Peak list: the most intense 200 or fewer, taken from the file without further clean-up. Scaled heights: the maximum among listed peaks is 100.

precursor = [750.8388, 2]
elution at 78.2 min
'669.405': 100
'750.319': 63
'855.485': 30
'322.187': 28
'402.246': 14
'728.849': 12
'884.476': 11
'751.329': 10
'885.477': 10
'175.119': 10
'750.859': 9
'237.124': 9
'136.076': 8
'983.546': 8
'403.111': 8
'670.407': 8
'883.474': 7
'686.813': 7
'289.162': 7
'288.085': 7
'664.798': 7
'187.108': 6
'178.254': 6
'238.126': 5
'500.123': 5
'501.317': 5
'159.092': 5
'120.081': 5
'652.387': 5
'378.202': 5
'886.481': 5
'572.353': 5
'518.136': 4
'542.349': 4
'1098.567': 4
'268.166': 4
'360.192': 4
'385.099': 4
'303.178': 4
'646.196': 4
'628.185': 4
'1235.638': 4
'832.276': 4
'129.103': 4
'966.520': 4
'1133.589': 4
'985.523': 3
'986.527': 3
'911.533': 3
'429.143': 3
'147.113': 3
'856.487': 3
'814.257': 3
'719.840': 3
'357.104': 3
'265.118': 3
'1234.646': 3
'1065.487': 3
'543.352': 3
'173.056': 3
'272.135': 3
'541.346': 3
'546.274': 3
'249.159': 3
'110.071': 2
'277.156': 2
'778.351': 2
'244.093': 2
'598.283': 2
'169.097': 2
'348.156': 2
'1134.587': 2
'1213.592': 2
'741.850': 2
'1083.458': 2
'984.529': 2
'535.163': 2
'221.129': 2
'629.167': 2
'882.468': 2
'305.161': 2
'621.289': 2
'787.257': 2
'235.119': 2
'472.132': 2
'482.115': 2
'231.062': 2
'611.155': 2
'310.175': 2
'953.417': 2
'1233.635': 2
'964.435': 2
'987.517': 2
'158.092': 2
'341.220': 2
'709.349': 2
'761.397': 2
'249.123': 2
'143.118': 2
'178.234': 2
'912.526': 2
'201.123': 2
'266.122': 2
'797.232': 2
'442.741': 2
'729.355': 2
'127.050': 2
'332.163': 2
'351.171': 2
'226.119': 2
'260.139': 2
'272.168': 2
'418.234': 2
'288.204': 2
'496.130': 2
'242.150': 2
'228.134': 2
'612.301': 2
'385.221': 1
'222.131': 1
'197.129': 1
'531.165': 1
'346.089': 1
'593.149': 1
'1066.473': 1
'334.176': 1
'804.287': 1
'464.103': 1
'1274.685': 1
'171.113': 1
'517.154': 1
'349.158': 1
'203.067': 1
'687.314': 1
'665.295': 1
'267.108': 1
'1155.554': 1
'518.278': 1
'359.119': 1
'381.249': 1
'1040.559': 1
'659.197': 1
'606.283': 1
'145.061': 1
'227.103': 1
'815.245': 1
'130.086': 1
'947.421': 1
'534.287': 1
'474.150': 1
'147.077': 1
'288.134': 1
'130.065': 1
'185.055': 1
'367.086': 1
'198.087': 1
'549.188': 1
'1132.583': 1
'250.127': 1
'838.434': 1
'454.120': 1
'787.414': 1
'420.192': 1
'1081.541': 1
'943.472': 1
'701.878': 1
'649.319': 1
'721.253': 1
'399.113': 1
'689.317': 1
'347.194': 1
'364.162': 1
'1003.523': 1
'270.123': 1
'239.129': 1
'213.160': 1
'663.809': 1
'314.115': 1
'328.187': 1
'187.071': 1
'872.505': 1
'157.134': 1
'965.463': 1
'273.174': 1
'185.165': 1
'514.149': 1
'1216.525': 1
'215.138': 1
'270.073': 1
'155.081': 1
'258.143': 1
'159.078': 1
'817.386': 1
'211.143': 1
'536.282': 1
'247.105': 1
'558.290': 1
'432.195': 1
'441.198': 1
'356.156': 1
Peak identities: y1 +R 175.119, y2 +N 289.162, y3 +I 402.246, y4 +V 501.317, y5 +A 572.353, y6 +P 669.405, y7 +W 855.485, y8 +Q 983.546, y9 +D 1098.567, y10 +D 1213.592, b2 +DG 173.056, b3 +D 288.085, b4 +D 403.111, b5 +D 518.136, b6 +Q 646.196, b7 +W 832.276, y1-NH3 158.092, y2-NH3 272.135, y3-NH3 385.221, y6-NH3 652.387, y8-NH3 966.520, y9-NH3 1081.541, b3-H2O 270.073, b4-H2O 385.099, b5-H2O 500.123, b6-H2O 628.185, b6-NH3 629.167, b7-H2O 814.257, b7-NH3 815.245, a2 145.061, internal AV-CO 143.118, internal PA 169.097, internal AV 171.113, internal VI-CO 185.165, internal DD-CO 203.067, internal VI 213.160, internal IN 228.134, internal DD 231.062, internal DQ 244.093, internal PAV 268.166, internal DDD 346.089, internal DDQ 359.119, internal PAVI 381.249, internal DDDQ 474.150, imm. W 159.092, y6 isotope 670.407, y7 isotope 856.487
Hits: {"DGDDDQWPAVINR": "firm"}
Modifications: none
Formula: C63H93N19O24
Precursor mass error: -0.7 ppm
Matched intensity: 39%
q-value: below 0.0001
Protein: BREX system P-loop protein BrxC (Moth_2242, Q2RGB0)
Protein positions: 750-762
Species: Moorella thermoacetica
Observed mass: 1499.663 Da
Order taken from the database: D1-G2
Probable second peptide in the scan: EHPEIFSDQLVDEGYAAAEK (3+, m/z 750.02): y1 147.113, b2 267.108, y3 347.194, b3 364.162, y7 709.349, y9 953.417

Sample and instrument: Sample organism: Moorella thermoacetica ATCC 39073. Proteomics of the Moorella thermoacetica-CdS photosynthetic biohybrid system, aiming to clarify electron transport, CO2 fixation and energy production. Recorded for this sample: strain: ATCC 39073. Enzyme: trypsin. Instrument used: Orbitrap Fusion Lumos. Fragmentation used: HCD.